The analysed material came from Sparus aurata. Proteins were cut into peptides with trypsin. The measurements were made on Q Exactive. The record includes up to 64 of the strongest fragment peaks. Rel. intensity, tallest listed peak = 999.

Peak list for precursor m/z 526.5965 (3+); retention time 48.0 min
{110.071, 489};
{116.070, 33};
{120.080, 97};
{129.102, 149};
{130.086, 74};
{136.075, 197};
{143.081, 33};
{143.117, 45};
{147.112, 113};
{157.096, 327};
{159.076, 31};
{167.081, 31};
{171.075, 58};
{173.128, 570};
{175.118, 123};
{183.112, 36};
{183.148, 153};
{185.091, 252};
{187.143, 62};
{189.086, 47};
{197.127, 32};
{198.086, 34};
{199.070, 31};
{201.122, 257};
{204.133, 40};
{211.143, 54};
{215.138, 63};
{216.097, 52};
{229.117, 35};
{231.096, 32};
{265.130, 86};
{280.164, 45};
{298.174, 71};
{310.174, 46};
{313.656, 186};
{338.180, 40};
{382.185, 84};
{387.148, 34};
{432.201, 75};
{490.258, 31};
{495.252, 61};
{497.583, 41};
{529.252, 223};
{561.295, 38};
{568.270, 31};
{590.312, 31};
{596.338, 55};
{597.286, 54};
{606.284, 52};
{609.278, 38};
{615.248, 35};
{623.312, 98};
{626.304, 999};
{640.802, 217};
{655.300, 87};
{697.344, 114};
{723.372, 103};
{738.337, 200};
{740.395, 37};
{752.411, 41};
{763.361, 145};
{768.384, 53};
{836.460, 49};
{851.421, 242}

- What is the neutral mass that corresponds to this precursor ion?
  The calculation (m/z − 1.00728) × 3 returns 1576.768 Da.

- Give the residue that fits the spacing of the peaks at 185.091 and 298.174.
  The peaks are 113.083 apart, matching leucine or isoleucine (L/I) with residue mass 113.084.

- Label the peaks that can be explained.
  175.118	y1 +R
432.201	y3 +PC(cam)
529.252	y4 +P
265.130	y4^2+
626.304	y5 +P
313.656	y5^2+
763.361	y6 +H
382.185	y6^2+
597.286	y10^2+
640.802	y11^2+ +S
697.344	y12^2+ +L
497.583	y13^3+ +P
185.091	b2 +SP
298.174	b3 +L
609.278	y5-NH3
167.081	b2-H2O
280.164	b3-H2O
157.096	a2
171.075	ST-H2O internal
173.128	LS-CO internal
183.112	LS-H2O internal
183.148	PL-CO internal
189.086	ST internal
201.122	LS internal
211.143	PL internal
231.096	TE internal
338.180	SLH internal
110.071	immonium H

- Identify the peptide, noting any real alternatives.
  SPLSTESLHPPPC(cam)R [very strong, 99%]